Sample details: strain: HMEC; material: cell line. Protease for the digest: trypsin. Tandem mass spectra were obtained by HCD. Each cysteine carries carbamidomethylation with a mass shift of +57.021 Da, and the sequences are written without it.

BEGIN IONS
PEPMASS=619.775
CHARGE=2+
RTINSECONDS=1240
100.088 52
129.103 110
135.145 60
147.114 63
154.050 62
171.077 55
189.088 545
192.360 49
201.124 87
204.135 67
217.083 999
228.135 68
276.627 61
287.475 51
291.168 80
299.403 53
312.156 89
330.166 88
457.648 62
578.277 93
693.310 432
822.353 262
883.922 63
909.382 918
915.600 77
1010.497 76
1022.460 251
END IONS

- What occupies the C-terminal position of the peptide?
  Lysine, i.e. K.

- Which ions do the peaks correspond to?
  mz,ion
129.10,y1-H2O
147.11,y1
189.09,a2
201.12,int IS
204.14,y2
217.08,b2
291.17,y3
312.16,b3-H2O
330.17,b3
578.28,y6
693.31,y7
822.35,y8
909.38,y9
1022.46,y10

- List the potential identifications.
  #1 SEISEN(deam)TDASGK, probability 0.99